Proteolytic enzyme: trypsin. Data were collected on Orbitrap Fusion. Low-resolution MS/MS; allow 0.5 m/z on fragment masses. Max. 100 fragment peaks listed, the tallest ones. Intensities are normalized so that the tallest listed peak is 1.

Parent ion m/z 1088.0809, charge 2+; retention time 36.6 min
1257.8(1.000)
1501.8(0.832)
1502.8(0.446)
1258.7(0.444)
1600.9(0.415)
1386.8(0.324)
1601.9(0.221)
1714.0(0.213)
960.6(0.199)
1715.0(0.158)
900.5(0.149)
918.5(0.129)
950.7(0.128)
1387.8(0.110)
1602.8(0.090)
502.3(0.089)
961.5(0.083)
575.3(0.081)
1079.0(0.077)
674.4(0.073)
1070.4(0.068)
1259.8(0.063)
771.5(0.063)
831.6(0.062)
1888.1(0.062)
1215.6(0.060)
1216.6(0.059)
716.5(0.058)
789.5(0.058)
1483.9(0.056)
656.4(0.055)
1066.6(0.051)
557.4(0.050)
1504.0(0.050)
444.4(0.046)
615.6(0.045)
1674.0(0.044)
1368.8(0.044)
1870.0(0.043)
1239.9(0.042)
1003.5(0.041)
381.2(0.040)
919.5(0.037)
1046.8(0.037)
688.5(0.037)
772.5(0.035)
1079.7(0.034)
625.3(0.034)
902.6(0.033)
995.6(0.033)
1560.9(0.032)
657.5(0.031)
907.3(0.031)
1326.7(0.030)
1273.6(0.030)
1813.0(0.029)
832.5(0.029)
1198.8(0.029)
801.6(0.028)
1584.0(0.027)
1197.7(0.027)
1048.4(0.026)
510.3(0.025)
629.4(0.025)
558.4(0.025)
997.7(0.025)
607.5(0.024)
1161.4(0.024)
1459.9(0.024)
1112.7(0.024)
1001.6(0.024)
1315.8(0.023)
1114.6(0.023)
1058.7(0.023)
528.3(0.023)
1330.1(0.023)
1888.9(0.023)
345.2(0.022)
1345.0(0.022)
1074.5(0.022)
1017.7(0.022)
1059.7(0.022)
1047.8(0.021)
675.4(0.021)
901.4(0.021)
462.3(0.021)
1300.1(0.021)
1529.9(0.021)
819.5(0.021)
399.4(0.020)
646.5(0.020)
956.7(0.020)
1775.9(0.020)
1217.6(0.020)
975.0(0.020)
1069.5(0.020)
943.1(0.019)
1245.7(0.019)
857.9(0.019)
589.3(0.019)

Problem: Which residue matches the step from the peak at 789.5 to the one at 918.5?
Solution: A residue mass of 129.0, that of glutamate (E), matches the observed gap of 129.0.

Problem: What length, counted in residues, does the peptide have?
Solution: Length: 19 residues.

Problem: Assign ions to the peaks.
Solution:
m/z 345.2: b3-18
m/z 444.4: b4-18
m/z 462.3: b4
m/z 502.3: y4
m/z 557.4: b5-18
m/z 575.3: b5
m/z 629.4: y11(2+)
m/z 656.4: b6-18
m/z 674.4: b6
m/z 675.4: b6+i
m/z 716.5: y6
m/z 771.5: b7-18
m/z 789.5: b7
m/z 831.6: y7
m/z 832.5: y7+i
m/z 900.5: b8-18
m/z 918.5: b8
m/z 919.5: b8+i
m/z 950.7: y17(2+)
m/z 960.6: y8
m/z 961.5: y8+i
m/z 1197.7: b11-18
m/z 1215.6: b11
m/z 1257.8: y11
m/z 1258.7: y11+i
m/z 1326.7: b12-18
m/z 1368.8: y12-18
m/z 1386.8: y12
m/z 1387.8: y12+i
m/z 1459.9: b13
m/z 1501.8: y13
m/z 1502.8: y13+i
m/z 1560.9: b14
m/z 1600.9: y14
m/z 1601.9: y14+i
m/z 1714.0: y15
m/z 1715.0: y15+i
m/z 1813.0: y16
m/z 1870.0: b17-18
m/z 1888.1: b17
m/z 1888.9: b17+i

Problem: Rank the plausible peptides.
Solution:
#1 FQSVLVDEPTVEDTITILR - 99%

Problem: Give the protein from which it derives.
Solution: Chaperone protein ClpB (clpB, A0ABT5UIP6), residues 338 to 356.

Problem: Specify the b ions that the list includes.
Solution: b4, b5, b6, b7, b8, b11, b13, b14 and b17.

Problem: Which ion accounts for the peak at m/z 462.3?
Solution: The m/z 462.3 peak is b4, meaning the first 4 residues (FQSV), charge 1+.

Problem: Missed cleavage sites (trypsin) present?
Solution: There are none.